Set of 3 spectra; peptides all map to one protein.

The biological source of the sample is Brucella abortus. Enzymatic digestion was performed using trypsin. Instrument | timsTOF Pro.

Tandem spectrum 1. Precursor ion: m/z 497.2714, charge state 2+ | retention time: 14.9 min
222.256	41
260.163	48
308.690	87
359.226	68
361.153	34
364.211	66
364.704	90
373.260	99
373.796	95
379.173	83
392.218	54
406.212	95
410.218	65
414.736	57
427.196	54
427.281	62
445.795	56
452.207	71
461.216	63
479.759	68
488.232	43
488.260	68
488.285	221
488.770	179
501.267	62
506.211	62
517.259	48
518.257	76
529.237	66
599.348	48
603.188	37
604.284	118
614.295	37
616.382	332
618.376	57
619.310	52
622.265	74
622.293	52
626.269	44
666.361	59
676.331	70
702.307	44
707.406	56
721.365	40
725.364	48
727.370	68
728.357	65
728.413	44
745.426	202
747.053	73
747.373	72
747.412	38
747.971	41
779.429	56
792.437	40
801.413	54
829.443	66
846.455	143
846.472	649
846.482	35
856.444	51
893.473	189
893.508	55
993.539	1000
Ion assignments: 373.260 y3; 488.285 y4; 616.382 y5; 745.426 y6; 846.472 y7; 410.218 b7++; 364.211 y6-H2O++; 364.704 y6-NH3++; 829.443 y7-NH3; 414.736 y7-H2O++; 801.413 b7-H2O; 993.539 prec
Proposed peptides:
* FTEKDVVR (firm, 99%)

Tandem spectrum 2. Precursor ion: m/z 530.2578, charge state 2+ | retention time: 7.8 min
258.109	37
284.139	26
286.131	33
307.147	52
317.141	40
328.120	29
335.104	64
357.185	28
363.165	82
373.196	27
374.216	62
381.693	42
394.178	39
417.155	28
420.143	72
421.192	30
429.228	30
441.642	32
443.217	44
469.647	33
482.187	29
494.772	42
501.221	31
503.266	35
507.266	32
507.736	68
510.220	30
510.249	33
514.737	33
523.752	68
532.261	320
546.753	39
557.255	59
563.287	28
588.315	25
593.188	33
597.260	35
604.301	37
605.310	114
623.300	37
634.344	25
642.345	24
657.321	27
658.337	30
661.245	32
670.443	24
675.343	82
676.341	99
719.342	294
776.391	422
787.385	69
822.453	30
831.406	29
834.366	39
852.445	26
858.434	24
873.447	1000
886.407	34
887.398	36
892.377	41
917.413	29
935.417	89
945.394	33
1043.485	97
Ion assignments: 374.216 y3; 503.266 y4; 604.301 y5; 675.343 y6; 776.391 y7; 873.447 y8; 557.255 b6; 357.185 y3-NH3; 657.321 y6-H2O
Proposed peptides:
* GEPTATEQAR (firm, 99%)

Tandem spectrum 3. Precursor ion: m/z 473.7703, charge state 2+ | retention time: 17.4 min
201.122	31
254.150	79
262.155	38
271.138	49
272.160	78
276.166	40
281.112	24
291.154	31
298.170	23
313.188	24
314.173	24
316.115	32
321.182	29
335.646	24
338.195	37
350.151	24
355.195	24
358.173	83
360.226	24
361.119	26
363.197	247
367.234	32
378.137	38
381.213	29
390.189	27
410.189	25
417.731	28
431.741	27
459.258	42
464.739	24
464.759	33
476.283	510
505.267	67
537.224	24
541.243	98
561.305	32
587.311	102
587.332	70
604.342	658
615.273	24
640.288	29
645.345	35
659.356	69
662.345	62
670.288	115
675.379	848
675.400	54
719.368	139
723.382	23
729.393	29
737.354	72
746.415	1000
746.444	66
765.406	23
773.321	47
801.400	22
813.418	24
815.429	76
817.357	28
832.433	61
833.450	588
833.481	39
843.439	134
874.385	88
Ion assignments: 276.166 y2; 363.197 y3; 476.283 y4; 604.342 y5; 675.379 y6; 338.195 y6++; 746.415 y7; 833.450 y8; 201.122 b2; 272.160 b3; 459.258 y4-NH3; 587.311 y5-NH3; 729.393 y7-NH3; 815.429 y8-H2O; 254.150 b3-H2O; 464.759 prec-H2O++; 271.138 AAQ internal; 313.188 AQI internal; 358.173 SAAQ internal
Proposed peptides:
* LSAAQISTR (firm, 99%)

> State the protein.
PhoH-like protein (BruAb1_2128, Q57AB0).

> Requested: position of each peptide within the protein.
GEPTATEQAR (47-56), LSAAQISTR (102-110), FTEKDVVR (298-305).

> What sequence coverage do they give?
Residue count: 27 covered of 327 total (8%).